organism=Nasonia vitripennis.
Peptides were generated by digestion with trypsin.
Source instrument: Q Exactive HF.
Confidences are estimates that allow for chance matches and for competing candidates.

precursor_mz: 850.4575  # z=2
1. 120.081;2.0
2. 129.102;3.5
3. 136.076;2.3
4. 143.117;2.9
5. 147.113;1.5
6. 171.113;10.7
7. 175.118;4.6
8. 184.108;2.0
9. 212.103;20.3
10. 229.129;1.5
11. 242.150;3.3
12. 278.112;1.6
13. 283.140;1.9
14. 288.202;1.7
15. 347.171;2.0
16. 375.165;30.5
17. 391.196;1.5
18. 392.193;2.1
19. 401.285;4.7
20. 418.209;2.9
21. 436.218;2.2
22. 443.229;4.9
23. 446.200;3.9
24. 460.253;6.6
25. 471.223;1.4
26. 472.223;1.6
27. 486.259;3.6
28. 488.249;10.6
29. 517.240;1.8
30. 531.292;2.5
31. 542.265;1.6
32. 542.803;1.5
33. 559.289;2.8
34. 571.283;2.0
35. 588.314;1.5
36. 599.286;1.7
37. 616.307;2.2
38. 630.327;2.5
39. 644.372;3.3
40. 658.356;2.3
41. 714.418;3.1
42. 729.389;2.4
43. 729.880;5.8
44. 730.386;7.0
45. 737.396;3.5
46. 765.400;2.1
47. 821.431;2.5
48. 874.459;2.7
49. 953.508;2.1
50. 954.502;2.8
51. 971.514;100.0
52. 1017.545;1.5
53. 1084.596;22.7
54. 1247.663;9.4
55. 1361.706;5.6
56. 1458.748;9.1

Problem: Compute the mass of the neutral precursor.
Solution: Take the m/z, subtract 1.00728, multiply what remains by 2, and you get 1698.900 Da.

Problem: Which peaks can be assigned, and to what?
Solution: y1 (175.12), y2 (288.20), y3 (401.29), y5 (644.37), y7 (874.46), y8 (971.51), y8^2 (486.26), y9 (1084.60), y9^2 (542.80), y10 (1247.66), y11 (1361.71), y12 (1458.75), y12^2 (729.88), y13^2 (765.40), b2 (171.11), b3 (242.15), b6 (616.31), b7 (729.39), y8-H2O (953.51), b5-NH3 (436.22), b6-NH3 (599.29), a2 (143.12), a6 (588.31), internal PN-CO (184.11), internal PN (212.10), internal NY (278.11), internal APN (283.14), internal PNY (375.17), internal NYL (391.20), internal APNY (446.20), internal PNYL (488.25), imm. Y (136.08), y12^2 13C (730.39)

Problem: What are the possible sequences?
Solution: VAAPNYLPTEQDILR
Estimated probability: 99%